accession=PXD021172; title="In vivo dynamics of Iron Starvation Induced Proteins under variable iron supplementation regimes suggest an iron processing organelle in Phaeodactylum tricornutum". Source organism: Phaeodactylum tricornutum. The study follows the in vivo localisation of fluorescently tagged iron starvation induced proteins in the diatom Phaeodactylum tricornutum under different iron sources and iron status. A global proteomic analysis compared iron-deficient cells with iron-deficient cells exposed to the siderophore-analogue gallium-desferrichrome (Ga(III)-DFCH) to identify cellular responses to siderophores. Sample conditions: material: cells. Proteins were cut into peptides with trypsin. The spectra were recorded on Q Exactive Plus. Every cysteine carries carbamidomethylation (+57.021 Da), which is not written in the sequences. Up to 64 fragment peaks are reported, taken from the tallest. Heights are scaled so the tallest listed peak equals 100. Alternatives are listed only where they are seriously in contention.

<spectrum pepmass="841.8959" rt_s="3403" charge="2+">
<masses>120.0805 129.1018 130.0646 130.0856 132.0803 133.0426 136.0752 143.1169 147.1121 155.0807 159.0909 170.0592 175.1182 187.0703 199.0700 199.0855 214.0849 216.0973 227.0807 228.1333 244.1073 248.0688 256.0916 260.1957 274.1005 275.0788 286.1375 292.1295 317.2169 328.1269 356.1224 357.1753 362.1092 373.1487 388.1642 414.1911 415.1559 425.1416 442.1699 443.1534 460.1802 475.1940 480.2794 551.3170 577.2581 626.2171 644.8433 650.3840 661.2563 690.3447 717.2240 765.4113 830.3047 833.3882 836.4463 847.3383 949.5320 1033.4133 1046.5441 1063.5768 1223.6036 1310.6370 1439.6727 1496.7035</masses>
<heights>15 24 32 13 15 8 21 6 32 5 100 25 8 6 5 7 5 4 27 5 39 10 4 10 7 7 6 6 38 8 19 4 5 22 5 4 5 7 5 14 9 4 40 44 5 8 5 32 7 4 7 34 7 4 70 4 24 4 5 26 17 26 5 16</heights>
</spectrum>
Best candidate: WGESCNLADVAYGIK 99%
Mods: only the fixed ones
Elemental formula: C74H111N19O24S
Calculated mass: 1681.7770 Da
Matched intensity: 75%
Backbone bonds with an ion: 14 of 14
Order not shown by the fragments: none
Assignments: 129.1018 is y_1-H2O | 130.0856 is y_1-NH3 | 133.0426 is Imm-C(cam) | 136.0752 is Imm-Y | 147.1121 is y_1 | 159.0909 is Imm-W | 187.0703 is int(GE) | 228.1333 is int(NL) | 244.1073 is b_2 | 248.0688 is int(SC) | 256.0916 is int(GES-H2O) | 260.1957 is y_2 | 274.1005 is int(GES) | 275.0788 is int(CN) | 286.1375 is int(ADV) | 292.1295 is int(AYG) | 317.2169 is y_3 | 357.1753 is int(ADVA) | 362.1092 is int(SCN) | 373.1487 is b_3 | 388.1642 is int(CNL) | 442.1699 is b_4-H2O | 460.1802 is b_4 | 475.1940 is int(SCNL) | 480.2794 is y_4 | 551.3170 is y_5 | 650.3840 is y_6 | 717.2240 is b_6-NH3 | 765.4113 is y_7 | 830.3047 is b_7-NH3 | 836.4463 is y_8 | 847.3383 is b_7 | 949.5320 is y_9 | 1046.5441 is y_10-NH3 | 1063.5768 is y_10 | 1223.6036 is y_11 | 1310.6370 is y_12 | 1439.6727 is y_13 | 1496.7035 is y_14